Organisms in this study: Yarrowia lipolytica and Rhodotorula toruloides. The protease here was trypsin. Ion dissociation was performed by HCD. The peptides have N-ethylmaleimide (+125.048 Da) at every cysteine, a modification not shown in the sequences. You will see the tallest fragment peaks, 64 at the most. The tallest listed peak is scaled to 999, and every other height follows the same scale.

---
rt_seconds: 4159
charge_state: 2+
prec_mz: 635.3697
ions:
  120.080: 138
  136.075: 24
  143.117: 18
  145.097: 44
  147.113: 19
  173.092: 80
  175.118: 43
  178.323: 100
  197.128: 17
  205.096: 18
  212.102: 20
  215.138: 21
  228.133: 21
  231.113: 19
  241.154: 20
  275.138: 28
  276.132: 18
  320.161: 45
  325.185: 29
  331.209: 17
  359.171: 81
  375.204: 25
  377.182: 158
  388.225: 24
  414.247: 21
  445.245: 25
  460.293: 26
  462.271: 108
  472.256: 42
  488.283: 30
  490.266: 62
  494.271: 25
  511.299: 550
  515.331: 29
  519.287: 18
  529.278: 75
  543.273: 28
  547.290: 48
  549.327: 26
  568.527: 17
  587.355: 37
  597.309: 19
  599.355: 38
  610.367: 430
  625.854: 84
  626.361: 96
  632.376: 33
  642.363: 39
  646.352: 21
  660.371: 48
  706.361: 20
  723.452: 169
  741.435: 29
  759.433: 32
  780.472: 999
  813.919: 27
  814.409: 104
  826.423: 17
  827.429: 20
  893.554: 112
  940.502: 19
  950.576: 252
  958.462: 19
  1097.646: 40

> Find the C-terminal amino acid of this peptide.
Arginine (R)

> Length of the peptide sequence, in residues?
Residues: 13.

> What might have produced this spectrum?
TAFGIGIVPPAAR (99%)

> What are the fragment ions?
F immonium (120.080) | a2 (145.097) | b2 (173.092) | y1 (175.118) | int(VP) (197.128) | int(FG) (205.096) | int(GIG) (228.133) | int(AFG) (276.132) | b3 (320.161) | b4-H2O (359.171) | int(FGIG) (375.204) | b4 (377.182) | y4 (414.247) | a5 (462.271) | b5-H2O (472.256) | b5 (490.266) | y5-NH3 (494.271) | y5 (511.299) | b6-H2O (529.278) | b6 (547.290) | y11^2 (549.327) | y6 (610.367) | precursor-H2O^2 (626.361) | a7 (632.376) | b7-H2O (642.363) | b7 (660.371) | y7 (723.452) | b8-H2O (741.435) | b8 (759.433) | y8 (780.472) | y9 (893.554) | y10 (950.576) | y11 (1097.646)

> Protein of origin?
FGENESH: predicted gene_2.690 protein (FGENESH: predicted gene_2.690, A0A0K3CAT9, Rhodotorula toruloides), residues 98 to 110; the same sequence is also encoded elsewhere (other genes: 1).